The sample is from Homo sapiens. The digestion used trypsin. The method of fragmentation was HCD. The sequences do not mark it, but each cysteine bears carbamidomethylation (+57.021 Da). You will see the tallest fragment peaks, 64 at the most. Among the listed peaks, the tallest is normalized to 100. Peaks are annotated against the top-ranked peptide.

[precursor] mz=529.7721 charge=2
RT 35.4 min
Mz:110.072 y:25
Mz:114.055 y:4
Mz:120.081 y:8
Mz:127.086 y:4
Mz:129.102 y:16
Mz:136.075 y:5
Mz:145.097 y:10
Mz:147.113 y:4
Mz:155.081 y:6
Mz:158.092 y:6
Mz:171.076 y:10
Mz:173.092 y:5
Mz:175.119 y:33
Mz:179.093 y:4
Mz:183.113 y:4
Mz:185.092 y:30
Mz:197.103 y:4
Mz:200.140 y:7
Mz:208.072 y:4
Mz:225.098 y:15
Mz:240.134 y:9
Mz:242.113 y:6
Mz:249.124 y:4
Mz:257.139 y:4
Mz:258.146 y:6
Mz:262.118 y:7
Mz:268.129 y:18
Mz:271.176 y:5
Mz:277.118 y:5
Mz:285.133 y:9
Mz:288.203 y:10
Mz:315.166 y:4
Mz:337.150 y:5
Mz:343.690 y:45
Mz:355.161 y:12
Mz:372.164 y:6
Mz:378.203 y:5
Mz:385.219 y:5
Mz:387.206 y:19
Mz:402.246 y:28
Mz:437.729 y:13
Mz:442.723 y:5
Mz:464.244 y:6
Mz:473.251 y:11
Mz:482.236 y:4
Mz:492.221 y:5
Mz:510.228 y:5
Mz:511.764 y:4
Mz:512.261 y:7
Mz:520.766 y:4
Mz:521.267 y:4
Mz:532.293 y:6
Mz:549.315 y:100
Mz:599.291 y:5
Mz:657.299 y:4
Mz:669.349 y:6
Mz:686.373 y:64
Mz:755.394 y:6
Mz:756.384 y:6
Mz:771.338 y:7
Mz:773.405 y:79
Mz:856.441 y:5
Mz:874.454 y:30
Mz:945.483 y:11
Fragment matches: 175.119 y1, 288.203 y2, 402.246 y3, 549.315 y4, 686.373 y5, 343.690 y5²⁺, 773.405 y6, 387.206 y6²⁺, 874.454 y7, 437.729 y7²⁺, 945.483 y8, 473.251 y8²⁺, 114.055 b1, 185.092 b2, 510.228 b5, 657.299 b6, 771.338 b7, 158.092 y1-NH3, 271.176 y2-NH3, 385.219 y3-NH3, 532.293 y4-NH3, 669.349 y5-NH3, 755.394 y6-H2O, 756.384 y6-NH3, 378.203 y6-H2O²⁺, 856.441 y7-H2O, 464.244 y8-H2O²⁺, 268.129 b3-H2O, 355.161 b4-H2O, 492.221 b5-H2O, 258.146 a3, 482.236 a5, 520.766 prec-H2O²⁺, 145.097 int AT-CO, 155.081 int AT-H2O, 173.092 int AT, 197.103 int SH-CO, 225.098 int SH, 257.139 int HF-CO, 262.118 int FN, 285.133 int HF, 372.164 int SHF, 512.261 int HFNI, 110.072 immonium H, 120.081 immonium F, 521.267 prec-H2O²⁺ isotope
Proposed peptide: [Acetyl]-AATSHFNIR [99%]
PTMs: acetylation on the N-terminus; Precursor mass error: -0.8 ppm; Matched intensity: 87%; Protein: N-acetylgalactosamine kinase (GALK2, Q01415); Protein's organism: Homo sapiens; Residues whose order the peaks leave open: none